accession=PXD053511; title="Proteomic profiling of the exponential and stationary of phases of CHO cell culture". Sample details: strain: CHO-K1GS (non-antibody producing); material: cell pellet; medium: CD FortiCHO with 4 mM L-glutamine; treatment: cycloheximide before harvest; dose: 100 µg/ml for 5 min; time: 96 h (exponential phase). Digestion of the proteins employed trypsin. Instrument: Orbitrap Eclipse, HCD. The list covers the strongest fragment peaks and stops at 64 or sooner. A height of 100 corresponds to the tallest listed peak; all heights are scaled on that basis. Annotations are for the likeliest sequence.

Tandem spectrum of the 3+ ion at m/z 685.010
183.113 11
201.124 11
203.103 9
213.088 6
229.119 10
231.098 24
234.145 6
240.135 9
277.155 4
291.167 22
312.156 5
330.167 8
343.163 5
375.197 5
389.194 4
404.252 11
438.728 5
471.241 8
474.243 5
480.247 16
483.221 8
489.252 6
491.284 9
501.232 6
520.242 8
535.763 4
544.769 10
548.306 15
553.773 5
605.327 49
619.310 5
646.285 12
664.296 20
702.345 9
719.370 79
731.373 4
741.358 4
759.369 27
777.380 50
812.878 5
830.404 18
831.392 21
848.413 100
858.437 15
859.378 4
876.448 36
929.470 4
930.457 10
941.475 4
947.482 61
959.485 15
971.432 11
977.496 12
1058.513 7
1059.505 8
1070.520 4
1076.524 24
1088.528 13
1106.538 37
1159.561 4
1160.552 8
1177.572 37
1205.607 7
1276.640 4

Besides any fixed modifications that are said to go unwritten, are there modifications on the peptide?
No.

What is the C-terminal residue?
That is lysine (K).

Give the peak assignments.
234.145: y2
291.167: y3
404.252: y4
491.284: y5
548.306: y6
605.327: y7
719.370: y8
848.413: y9
947.482: y10
474.243: y10++
1076.524: y11
1177.572: y12
1276.640: y13
501.232: b5
664.296: b6
777.380: b7
389.194: b7++
876.448: b8
438.728: b8++
977.496: b9
489.252: b9++
1106.538: b10
553.773: b10++
1205.607: b11
702.345: y8-NH3
830.404: y9-H2O
831.392: y9-NH3
929.470: y10-H2O
930.457: y10-NH3
1058.513: y11-H2O
1059.505: y11-NH3
1159.561: y12-H2O
1160.552: y12-NH3
240.135: b2-H2O
483.221: b5-H2O
646.285: b6-H2O
759.369: b7-H2O
858.437: b8-H2O
959.485: b9-H2O
480.247: b9-H2O++
1088.528: b10-H2O
544.769: b10-H2O++
183.113: internal-VT-H2O
201.124: internal-VT
203.103: internal-TE-CO
213.088: internal-TE-H2O
229.119: internal-EV
231.098: internal-TE
277.155: internal-YL
312.156: internal-VTE-H2O
330.167: internal-VTE
343.163: internal-VEN

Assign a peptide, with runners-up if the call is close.
EKGADYLVTEVENGGSLGSK (prob. 0.99)

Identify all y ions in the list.
y2, y3, y4, y5, y6, y7, y8, y9, y10, y11, y12 and y13.

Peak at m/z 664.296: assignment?
The identity of the m/z 664.296 peak is b6: the first 6 residues (EKGADY), charge 1+.